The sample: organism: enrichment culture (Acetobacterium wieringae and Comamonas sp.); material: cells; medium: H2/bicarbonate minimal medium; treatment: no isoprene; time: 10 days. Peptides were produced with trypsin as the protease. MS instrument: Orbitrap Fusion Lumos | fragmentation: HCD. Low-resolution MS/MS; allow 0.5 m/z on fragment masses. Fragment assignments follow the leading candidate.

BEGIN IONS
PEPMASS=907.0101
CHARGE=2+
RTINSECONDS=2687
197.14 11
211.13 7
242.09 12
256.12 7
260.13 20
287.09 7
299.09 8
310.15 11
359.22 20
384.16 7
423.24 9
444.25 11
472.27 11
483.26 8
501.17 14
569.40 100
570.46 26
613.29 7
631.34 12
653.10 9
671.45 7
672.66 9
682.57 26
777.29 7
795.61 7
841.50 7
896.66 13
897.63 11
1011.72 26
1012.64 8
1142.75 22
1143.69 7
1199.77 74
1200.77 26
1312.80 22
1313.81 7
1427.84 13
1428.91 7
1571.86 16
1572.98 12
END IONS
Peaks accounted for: 260.13 [y2 +LK] | 359.22 [y3 +V] | 472.27 [y4 +L] | 569.40 [y5 +P] | 682.57 [y6 +L] | 795.61 [y7 +L] | 896.66 [y8 +T] | 1011.72 [y9 +D] | 1142.75 [y10 +M] | 1199.77 [y11 +G] | 1312.80 [y12 +L] | 1427.84 [y13 +D] | 1571.86 [y15 +GS] | 242.09 [b3 +AAV] | 299.09 [b4 +G] | 501.17 [b6 +SD] | 671.45 [b8 +LG] | 483.26 [b6-H2O] | 570.46 [y5 M+1] | 1012.64 [y9 M+1] | 1143.69 [y10 M+1] | 1200.77 [y11 M+1] | 1313.81 [y12 M+1] | 1428.91 [y13 M+1] | 1572.98 [y15 M+1]
Likeliest peptide: AAVGSDLGMDTLLPLVLK
ID confidence: near certain, 99%
Molecular formula: C81H141N19O25S | Theoretical neutral mass: 1812.0067 Da | Mass error: -0.6 ppm | Backbone bonds with an ion: 14 of 17 | Observed mass: 1812.006 Da | Peptide ends: one end was not made by the enzyme | Order taken from the database: A1-V3, L17-K18